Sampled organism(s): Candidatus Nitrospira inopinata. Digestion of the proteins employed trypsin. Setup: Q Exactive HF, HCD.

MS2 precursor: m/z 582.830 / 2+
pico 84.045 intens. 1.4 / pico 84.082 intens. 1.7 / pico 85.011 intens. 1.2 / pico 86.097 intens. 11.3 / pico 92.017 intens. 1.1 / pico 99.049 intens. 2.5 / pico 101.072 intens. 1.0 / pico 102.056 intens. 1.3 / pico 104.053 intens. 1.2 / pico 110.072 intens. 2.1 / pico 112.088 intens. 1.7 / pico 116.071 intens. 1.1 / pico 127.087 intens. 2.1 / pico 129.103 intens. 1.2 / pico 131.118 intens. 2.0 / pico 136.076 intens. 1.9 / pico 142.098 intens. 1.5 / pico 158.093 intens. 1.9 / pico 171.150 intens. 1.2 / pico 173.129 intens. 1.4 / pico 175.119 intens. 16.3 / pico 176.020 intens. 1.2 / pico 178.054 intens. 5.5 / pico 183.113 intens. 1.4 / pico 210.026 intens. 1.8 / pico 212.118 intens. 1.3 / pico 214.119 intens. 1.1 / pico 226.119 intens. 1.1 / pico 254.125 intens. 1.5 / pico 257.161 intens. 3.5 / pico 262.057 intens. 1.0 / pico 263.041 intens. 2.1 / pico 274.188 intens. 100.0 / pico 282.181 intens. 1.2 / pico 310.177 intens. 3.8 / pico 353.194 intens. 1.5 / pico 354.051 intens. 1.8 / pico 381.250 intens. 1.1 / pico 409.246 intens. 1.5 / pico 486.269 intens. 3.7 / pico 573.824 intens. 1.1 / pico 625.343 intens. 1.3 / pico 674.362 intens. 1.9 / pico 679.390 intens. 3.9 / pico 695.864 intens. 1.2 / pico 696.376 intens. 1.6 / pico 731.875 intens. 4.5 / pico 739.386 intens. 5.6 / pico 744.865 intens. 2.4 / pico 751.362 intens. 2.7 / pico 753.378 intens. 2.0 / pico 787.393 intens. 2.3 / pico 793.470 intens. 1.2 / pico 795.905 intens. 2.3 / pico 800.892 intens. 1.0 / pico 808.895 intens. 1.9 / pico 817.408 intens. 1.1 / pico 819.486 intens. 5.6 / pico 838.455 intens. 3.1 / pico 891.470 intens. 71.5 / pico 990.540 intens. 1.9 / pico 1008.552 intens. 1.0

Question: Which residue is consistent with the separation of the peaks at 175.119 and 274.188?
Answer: A residue mass of 99.068, that of valine (V), matches the observed gap of 99.069.

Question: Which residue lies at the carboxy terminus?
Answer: It is arginine (R).

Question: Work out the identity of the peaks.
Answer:
  175.12 y1
  274.19 y2
  486.27 y4
  310.18 b3
  409.25 b4
  679.39 b6
  891.47 b8
  990.54 b9
  158.09 y1-NH3
  257.16 y2-NH3
  625.34 y5-NH3
  739.39 y6-NH3
  838.46 y7-NH3
  84.05 a1
  183.11 a2
  282.18 a3
  381.25 a4
  573.82 p-H2O++
  214.12 VN internal
  101.07 imm Q
  112.09 imm R-NH3

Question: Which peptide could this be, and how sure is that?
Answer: [Gln->pyro-Glu]-QVVVNRPDVR, probability 95%

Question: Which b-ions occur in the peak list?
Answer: b3, b4, b6, b8 and b9.

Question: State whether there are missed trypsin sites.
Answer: None.

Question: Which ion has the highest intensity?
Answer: For m/z 274.188, the assignment is y2: the last 2 residues (VR), charge 1+.

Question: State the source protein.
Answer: ATP-dependent zinc metalloprotease FtsH (ftsH, A0A0S4KSK5), residues 318 to 327.